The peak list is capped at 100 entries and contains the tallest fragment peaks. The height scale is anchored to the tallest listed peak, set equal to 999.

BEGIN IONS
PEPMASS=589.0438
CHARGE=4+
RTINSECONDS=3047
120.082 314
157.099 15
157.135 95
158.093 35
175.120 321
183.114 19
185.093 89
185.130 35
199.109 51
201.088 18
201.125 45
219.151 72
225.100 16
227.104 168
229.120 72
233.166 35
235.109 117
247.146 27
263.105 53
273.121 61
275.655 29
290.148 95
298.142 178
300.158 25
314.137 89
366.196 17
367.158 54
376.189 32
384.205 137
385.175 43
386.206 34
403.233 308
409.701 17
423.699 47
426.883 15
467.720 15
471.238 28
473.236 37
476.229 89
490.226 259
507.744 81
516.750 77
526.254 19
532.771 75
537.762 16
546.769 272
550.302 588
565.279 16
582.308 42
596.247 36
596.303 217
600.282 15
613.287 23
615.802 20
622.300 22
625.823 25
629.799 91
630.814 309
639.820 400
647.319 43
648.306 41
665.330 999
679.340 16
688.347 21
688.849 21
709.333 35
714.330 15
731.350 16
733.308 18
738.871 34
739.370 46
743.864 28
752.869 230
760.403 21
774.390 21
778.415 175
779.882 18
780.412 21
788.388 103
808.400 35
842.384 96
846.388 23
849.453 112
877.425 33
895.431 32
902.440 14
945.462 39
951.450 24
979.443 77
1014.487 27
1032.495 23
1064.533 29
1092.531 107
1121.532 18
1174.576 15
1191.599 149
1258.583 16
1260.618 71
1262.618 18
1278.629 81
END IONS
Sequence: FVHSENQHLVSPEALDFLDR
Estimated probability: 99%
Chemical formula: C105H157N29O33
Precursor error: -1.6 ppm
Intensity explained: 85%
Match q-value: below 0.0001
Protein's organism: Trichoplusia ni
Identified fragments: 665.330 = y5 | 550.302 = y4 | 639.820 = b11++ | 175.120 = y1 | 120.082 = immonium F | 630.814 = b11-H2O++ | 403.233 = y3 | 546.769 = b9++ | 490.226 = b8++ | 752.869 = b13++ | 596.303 = b10++ | 298.142 = PEA internal | 778.415 = y6 | 227.104 = PE internal | 1191.599 = b10 | 384.205 = b3 | 235.109 = DF-CO internal | 849.453 = y7 | 1092.531 = b9 | 788.388 = b14++ | 842.384 = b7 | 157.135 = AL-CO internal | 290.148 = y2 | 314.137 = SPE internal | 185.093 = SP internal | 1278.629 = b11 | 979.443 = b8 | 219.151 = a2 | 229.120 = LD internal | 1260.618 = b11-H2O | 273.121 = y2-NH3 | 263.105 = DF internal | 199.109 = PE-CO internal | 201.125 = LD-CO internal | 385.175 = SPEA internal | 647.319 = y5-H2O | 648.306 = y5-NH3 | 185.130 = AL internal | 158.093 = y1-NH3 | 386.206 = y3-NH3 | 376.189 = LDF internal | 1064.533 = a9 | 275.655 = y4++ | 743.864 = b13-H2O++ | 471.238 = b4 | 247.146 = b2 | 300.158 = ALD internal | 951.450 = a8 | 688.849 = b12++ isotope | 760.403 = y6-H2O | 688.347 = b12++ | 526.254 = PEALD internal | 201.088 = EA internal | 366.196 = b3-H2O | 225.100 = HS internal | 537.762 = b9-H2O++ | 679.340 = b12-H2O++ | 157.099 = SP-CO internal | 426.883 = b11+++ | 600.282 = b5 | 1174.576 = b10-NH3 | 714.330 = b6 | 902.440 = b16++

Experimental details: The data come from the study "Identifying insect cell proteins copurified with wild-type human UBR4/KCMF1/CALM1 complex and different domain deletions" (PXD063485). The sample is from Trichoplusia ni. Recorded for this sample: strain: High Five cells; material: purified recombinant human UBR4/KCMF1/CALM1 complex with copurified insect proteins; extract: HisTrap affinity and size-exclusion purification. The protease used was trypsin. Run on Orbitrap Exploris 480, fragmented with HCD.